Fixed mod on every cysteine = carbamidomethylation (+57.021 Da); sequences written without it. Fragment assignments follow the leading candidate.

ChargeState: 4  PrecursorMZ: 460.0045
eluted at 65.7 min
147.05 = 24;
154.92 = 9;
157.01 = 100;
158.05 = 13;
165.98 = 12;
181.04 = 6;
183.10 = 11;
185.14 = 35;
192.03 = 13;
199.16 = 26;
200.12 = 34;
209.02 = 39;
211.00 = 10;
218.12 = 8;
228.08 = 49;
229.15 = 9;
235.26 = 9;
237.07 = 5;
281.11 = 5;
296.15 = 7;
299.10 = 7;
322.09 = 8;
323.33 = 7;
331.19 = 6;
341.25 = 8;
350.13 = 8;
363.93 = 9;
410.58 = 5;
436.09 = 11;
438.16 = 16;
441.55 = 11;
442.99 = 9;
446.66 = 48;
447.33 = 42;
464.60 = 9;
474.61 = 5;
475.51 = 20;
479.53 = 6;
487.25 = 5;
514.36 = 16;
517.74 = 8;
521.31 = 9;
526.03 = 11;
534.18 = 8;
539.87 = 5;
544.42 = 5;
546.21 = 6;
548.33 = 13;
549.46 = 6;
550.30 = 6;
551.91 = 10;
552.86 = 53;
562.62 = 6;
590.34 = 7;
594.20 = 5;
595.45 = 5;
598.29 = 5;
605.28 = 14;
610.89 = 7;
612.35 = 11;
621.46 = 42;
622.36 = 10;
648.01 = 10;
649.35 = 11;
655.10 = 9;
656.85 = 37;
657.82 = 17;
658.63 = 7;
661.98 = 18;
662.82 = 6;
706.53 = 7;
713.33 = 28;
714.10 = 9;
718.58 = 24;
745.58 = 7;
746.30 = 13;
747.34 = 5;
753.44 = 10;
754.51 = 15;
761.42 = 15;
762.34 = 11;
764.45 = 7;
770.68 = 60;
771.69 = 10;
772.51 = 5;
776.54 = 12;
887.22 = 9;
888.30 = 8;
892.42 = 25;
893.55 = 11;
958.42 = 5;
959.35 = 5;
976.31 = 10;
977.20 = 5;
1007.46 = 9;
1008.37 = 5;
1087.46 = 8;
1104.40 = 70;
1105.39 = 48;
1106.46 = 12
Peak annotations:
157.01	a2
1104.40	y9
770.68	y13^2
552.86	y9^2
446.66	y7^2
1105.39	y9 M+1
621.46	y10^2
656.85	y11^2
185.14	b2
200.12	y2-H2O
713.33	y12^2
892.42	y7
147.05	y1
893.55	y7 M+1
551.91	y14^3
1007.46	y8
218.12	y2
331.19	y3
1008.37	y8 M+1
Interpretation: ALINIAHPDFREELAK
Reliability: 0.99
Elemental formula: C83H133N23O24
Calculated monoisotopic mass: 1835.9894 Da
Cleavages seen: 11 of 15
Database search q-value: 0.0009
Protein: 4-hydroxybutyrate coenzyme A transferase (cat, D6GQD7)
Location: 405-420
Species: Filifactor alocis

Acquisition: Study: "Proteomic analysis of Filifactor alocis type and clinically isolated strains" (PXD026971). The sample originates from Filifactor alocis. Sample details: material: cells; medium: fastidious anaerobe agar; time: 3 days; extract: tryptic digest (PreOmics iST). The protease used was trypsin. Instrument = Orbitrap Fusion; fragmentation = HCD. MS2 resolution: low (0.5 m/z tolerance).